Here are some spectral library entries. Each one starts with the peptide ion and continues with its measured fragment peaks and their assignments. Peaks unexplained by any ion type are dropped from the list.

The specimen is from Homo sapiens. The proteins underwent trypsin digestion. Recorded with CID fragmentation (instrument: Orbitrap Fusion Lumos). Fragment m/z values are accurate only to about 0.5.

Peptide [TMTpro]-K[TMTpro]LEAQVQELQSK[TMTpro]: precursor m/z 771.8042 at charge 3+
451.26 30 y1
452.12 9 y1 isotope
490.36 25 b3^2
538.20 67 y2
539.16 12 y2 isotope
589.81 35 b5^2
639.57 100 b6^2
649.29 21 y3-17
666.32 43 y3
703.71 81 b7^2
779.40 16 y4
824.61 95 b9^2
888.89 87 b10^2
908.42 20 y5
909.56 12 y5 isotope
923.10 15 b11-18^2
932.15 24 b11^2
1036.43 23 y6
1037.43 13 y6 isotope
1135.56 9 y7
Probability correct: 0.99

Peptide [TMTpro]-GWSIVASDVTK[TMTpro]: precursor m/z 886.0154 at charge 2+
451.29 47 y1
520.20 15 a2
548.25 27 b2
552.32 35 y2
635.26 32 b3
651.37 74 y3
730.33 21 b4-18
748.31 60 b4
766.42 20 y4
847.40 80 b5
848.50 11 b5 isotope
853.55 100 y5
876.93 50 p-18^2
918.43 50 b6
924.57 75 y6
1005.46 17 b7
1023.63 64 y7
1119.52 11 y8-17
1120.55 74 b8
1136.70 20 y8
1219.57 33 b9
1223.68 37 y9
1320.61 38 b10
1409.63 15 y10
Probability correct: 0.99

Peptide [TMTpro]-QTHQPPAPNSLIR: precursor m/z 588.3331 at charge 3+
336.18 8 b3^2
400.07 60 b4^2
434.30 5 y8^2
448.84 5 b5^2
482.84 100 y9^2
532.84 5 b7^2
534.37 4 b2
537.89 8 y10-18^2
582.62 22 p-18^3
671.27 15 b3
672.37 2 b3 isotope
699.24 5 y6
794.97 3 b12^2
799.36 38 b4
867.35 7 y8
868.25 2 y8 isotope
964.47 44 y9
965.66 8 y9 isotope
Probability correct: 0.99

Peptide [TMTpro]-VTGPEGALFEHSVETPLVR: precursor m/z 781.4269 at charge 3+
404.14 24 b1
451.24 16 y8^2
484.20 24 y4
519.29 46 y9^2
562.26 24 b3
585.26 59 y5
657.29 24 y11^2
714.20 60 y12^2 or y6
721.78 72 b11^2
756.46 22 b12-18^2
765.30 75 b12^2
775.36 25 p-18^3
813.45 61 y7
814.79 32 b13^2
879.54 93 b14^2
900.38 100 y8
901.54 16 y8 isotope
916.40 49 b7
921.01 22 b15-18^2
970.07 37 y18^2
1037.55 61 y9
1084.74 49 b18^2
1166.56 38 y10
1176.59 26 b9
1305.68 61 b10
1313.66 24 y11
Probability correct: 0.99

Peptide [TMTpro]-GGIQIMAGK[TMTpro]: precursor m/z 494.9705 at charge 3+
355.58 5 y4^2
387.10 18 b5^2
451.31 18 y1
452.18 5 y1 isotope
452.83 100 b6^2
488.33 78 b7^2
508.24 62 y2
516.71 15 b8^2
579.28 21 y3
580.34 2 y3 isotope
660.30 4 b4
710.30 2 y4
773.46 7 b5
Probability correct: 0.99